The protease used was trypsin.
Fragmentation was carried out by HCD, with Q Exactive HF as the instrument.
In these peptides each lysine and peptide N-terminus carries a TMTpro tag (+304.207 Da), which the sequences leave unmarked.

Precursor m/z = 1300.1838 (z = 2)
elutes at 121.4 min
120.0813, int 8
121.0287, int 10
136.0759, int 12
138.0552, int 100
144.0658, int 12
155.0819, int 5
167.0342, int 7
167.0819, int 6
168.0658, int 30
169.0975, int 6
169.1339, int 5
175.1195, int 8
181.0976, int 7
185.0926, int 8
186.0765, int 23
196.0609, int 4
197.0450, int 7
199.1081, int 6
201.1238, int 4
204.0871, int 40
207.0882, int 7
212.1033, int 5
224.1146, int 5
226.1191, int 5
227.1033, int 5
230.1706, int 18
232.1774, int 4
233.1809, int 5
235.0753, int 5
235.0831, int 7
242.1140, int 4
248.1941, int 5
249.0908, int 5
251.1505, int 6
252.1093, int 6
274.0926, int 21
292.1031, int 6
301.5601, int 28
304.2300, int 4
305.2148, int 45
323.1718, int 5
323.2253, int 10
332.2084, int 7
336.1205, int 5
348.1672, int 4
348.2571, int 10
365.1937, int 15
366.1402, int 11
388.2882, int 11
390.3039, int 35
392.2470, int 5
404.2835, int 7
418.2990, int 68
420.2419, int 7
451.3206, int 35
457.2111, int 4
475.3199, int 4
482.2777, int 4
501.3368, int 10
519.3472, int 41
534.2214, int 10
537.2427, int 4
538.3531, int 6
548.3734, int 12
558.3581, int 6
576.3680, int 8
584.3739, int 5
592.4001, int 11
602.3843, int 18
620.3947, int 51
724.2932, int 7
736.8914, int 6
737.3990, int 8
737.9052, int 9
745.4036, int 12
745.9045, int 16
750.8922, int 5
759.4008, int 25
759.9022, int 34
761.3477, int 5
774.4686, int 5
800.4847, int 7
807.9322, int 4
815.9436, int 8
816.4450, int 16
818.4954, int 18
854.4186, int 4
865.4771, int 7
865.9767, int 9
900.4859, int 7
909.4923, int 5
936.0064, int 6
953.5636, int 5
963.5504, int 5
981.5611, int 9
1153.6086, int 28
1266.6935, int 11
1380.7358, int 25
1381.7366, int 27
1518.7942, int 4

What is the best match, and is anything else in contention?
LTTPTYGDLNHLVSATM(ox)SGVTT [probable]

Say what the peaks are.
418.2990 (b1), 620.3947 (b3), 305.2148 (intact tag), 519.3472 (b2), 390.3039 (a1), 759.9022 (b11^2 13C), 1153.6086 (b8), 1381.7366 (b10 13C), 1380.7358 (b10), 759.4008 (b11^2), 602.3843 (b3-H2O), 818.4954 (b5), 816.4450 (b12^2 13C), 365.1937 (internal LNH), 136.0759 (Y immonium), 1266.6935 (b9), 592.4001 (a3), 534.2214 (internal PTYGD), 501.3368 (b2-H2O), 981.5611 (b6), 865.9767 (b13^2 13C), 815.9436 (b12^2), 865.4771 (b13^2), 900.4859 (b14-NH3^2), 800.4847 (b5-H2O), 936.0064 (b15-NH3^2), 963.5504 (b6-H2O), 750.8922 (b11-NH3^2), 953.5636 (a6), 336.1205 (internal YGD)

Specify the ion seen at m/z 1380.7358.
m/z 1380.7358 corresponds to b10, i.e. the first 10 residues (LTTPTYGDLN), charge 1+.

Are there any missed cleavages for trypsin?
None present.

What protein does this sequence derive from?
Tubulin beta-4A chain (Tubb4a, Q9D6F9), residues 217 to 238; number of other genes with the same peptide: 5.